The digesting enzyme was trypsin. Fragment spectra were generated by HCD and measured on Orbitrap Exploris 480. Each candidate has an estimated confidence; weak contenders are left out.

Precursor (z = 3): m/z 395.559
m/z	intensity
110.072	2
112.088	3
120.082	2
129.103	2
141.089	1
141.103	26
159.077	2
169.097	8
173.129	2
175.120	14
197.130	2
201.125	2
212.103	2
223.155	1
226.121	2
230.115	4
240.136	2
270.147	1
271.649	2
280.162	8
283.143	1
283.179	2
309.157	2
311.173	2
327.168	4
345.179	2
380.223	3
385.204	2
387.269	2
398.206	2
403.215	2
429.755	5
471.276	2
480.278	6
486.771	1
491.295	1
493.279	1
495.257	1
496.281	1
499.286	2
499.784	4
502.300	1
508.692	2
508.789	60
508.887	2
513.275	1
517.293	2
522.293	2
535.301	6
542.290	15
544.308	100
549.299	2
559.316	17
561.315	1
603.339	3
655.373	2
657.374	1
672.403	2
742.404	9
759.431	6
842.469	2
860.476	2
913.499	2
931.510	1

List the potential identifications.
PAGTVSIPMRR, 99%

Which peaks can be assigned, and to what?
175.120 [y1 +R]; 559.316 [y4 +PMR]; 280.162 [y4++]; 672.403 [y5 +I]; 759.431 [y6 +S]; 380.223 [y6++]; 429.755 [y7++ +V]; 480.278 [y8++ +T]; 508.789 [y9++ +G]; 544.308 [y10++ +A]; 169.097 [b2 +PA]; 226.121 [b3 +G]; 327.168 [b4 +T]; 542.290 [y4-NH3]; 271.649 [y4-NH3++]; 655.373 [y5-NH3]; 742.404 [y6-NH3]; 471.276 [y8-H2O++]; 499.784 [y9-H2O++]; 535.301 [y10-H2O++]; 309.157 [b4-H2O]; 495.257 [b6-H2O]; 141.103 [a2]; 159.077 [int GT]; 173.129 [int TV-CO]; 201.125 [int TV]; 212.103 [int AGT-H2O]; 230.115 [int AGT]; 345.179 [int GTVS]; 385.204 [int PMR]; 112.088 [Imm-R-NH3]

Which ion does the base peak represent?
At m/z 544.308 the ion is y10++, which denotes the last 10 residues (AGTVSIPMRR), charge 2+.

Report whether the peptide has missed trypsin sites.
1 left uncut: after R10.